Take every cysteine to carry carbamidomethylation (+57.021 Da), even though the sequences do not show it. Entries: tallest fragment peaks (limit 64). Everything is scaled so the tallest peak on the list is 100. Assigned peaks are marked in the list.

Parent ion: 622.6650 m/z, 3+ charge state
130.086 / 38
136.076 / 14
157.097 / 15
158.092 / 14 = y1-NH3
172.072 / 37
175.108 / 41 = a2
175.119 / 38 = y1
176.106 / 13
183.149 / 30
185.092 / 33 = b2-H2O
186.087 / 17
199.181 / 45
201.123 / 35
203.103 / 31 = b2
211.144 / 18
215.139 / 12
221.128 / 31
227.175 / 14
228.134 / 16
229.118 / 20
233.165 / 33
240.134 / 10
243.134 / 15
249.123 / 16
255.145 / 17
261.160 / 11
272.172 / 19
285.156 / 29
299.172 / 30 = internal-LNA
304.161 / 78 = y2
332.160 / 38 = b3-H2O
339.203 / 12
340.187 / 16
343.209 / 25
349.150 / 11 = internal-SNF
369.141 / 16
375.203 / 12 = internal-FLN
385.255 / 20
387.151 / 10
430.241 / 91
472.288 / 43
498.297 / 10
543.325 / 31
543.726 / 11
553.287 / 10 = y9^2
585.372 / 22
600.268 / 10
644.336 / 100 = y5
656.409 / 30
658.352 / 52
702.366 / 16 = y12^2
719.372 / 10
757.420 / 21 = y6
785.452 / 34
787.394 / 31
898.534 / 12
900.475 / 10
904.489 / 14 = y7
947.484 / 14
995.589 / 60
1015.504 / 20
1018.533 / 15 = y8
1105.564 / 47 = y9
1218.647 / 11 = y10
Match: TTFLNALSNFIPKDER (confidence 99%)
Modifications: none
Chemical formula: C84H132N22O26
Calculated mass: 1864.9683 Da
Precursor mass error: +2.6 ppm
Intensity explained: 34%
Bonds covered: 10 of 15
Protein: Type II secretion system protein E (Cthe_1339, A3DF42)
Taxon: Acetivibrio thermocellus
Order taken from the database: F3-L4, N5-A6, P12-D14
Likely interfering peptide: GNLVEEQVPLEALSPLR (3+, m/z 622.01): b2 172.07, b3 285.16, y3 385.26, y4 472.29, y5 585.37, y6 656.41, y7 785.45, y8 898.53, y9 995.59

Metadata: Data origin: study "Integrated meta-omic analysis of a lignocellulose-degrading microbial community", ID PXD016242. Experimental condition: organism: SEM1b microbial consortium (Ruminiclostridium thermocellum, Coprothermobacter proteolyticus, Methanothermobacter thermautotrophicus and others); material: cells from culture; medium: spruce cellulose medium; time: 23 h. The digest was prepared with trypsin. Instrument: Q Exactive, HCD.